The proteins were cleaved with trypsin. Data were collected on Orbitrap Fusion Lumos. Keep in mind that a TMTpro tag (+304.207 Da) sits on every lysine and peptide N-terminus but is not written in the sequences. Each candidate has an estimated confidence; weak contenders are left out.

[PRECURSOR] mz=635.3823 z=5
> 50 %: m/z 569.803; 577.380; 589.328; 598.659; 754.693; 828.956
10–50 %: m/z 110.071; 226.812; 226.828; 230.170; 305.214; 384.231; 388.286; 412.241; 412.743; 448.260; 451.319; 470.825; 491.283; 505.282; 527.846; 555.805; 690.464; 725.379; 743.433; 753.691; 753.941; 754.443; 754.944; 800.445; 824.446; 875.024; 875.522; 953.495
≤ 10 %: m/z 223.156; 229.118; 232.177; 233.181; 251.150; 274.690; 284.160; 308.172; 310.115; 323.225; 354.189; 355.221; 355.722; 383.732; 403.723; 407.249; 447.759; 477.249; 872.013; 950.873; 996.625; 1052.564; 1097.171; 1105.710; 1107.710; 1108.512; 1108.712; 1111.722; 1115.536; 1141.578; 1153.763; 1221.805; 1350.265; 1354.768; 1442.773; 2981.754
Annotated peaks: 451.319 [y1], 470.825 [y3++], 527.846 [y4++], 1153.763 [y5], 577.380 [y5++], 690.464 [y7++], 725.379 [b4], 824.446 [b5], 953.495 [b6], 1052.564 [b7], 800.445 [b9++], 828.956 [b10++], 598.659 [b11+++], 223.156 [internal HL-CO], 229.118 [internal VE], 251.150 [internal HL], 308.172 [internal GHL], 310.115 [internal DGH], 110.071 [H immonium], 305.214 [intact tag]
Proposed peptides: {"FDGTVEVKDGHLIVNGKK": "99%"}
Modified residues: only the fixed ones | Theoretical neutral mass: 3171.8762 Da | Precursor error: -0.3 ppm | Share of listed intensity explained: 43% | Bond coverage: 11 of 17 | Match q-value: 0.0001 | Precursor neutral mass: 3171.875 Da | Residues the ladder does not order: F1-T4, K8-D9, G16-K17